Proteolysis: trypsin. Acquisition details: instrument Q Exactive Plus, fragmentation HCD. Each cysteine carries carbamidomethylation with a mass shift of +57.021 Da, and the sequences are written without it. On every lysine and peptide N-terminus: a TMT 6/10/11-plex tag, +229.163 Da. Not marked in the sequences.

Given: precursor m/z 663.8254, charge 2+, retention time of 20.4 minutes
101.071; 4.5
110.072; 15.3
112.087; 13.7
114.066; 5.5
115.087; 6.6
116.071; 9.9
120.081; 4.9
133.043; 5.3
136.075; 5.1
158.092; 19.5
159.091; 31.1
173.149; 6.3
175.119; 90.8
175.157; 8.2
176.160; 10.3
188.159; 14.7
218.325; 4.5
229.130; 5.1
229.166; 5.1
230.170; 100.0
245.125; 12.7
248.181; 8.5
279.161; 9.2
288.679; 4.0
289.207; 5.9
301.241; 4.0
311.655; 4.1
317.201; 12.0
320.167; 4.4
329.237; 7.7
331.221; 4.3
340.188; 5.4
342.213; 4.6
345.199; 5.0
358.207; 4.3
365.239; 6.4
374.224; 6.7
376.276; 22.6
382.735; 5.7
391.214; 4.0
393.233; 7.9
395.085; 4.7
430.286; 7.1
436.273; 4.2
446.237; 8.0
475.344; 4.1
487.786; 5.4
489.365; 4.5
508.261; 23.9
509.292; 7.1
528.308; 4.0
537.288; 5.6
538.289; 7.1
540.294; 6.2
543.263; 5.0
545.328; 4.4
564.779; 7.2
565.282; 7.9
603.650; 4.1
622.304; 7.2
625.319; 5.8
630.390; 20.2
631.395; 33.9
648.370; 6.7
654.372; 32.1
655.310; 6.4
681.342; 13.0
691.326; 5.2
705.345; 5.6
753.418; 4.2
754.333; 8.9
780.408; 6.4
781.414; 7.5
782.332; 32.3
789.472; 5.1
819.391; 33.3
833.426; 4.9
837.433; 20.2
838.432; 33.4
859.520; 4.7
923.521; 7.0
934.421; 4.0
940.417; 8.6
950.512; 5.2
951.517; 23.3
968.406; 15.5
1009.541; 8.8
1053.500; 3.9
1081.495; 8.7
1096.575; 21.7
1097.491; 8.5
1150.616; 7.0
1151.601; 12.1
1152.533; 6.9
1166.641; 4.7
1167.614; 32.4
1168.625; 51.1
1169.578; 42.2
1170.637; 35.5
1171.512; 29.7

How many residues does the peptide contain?
Number of residues: 8.

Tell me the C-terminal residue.
R (arginine).

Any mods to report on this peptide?
No modifications to list.

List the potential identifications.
{"YDNCWLAR": "secure, 99%"}

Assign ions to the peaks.
112.09 -> imm(R-NH3), 133.04 -> imm(C(cam)), 136.08 -> imm(Y), 158.09 -> y1-NH3, 159.09 -> imm(W), 175.12 -> y1, 229.13 -> y2-NH3, 230.17 -> cleaved tag, 342.21 -> y3-NH3, 365.24 -> a1, 393.23 -> b1, 508.26 -> b2, 622.30 -> b3, 655.31 -> precursor-NH3(2+), 705.35 -> y5, 754.33 -> a4, 782.33 -> b4, 819.39 -> y6, 934.42 -> y7, 940.42 -> a5, 968.41 -> b5, 1053.50 -> a6, 1081.50 -> b6, 1152.53 -> b7

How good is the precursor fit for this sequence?
We calculate m/z 663.8267, so the error is -2.0 ppm.

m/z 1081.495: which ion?
m/z 1081.495 is labelled b6, which refers to the first 6 residues (YDNCWL), charge 1+.

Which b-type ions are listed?
b1, b2, b3, b4, b5, b6 and b7.

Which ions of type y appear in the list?
y1, y5, y6 and y7.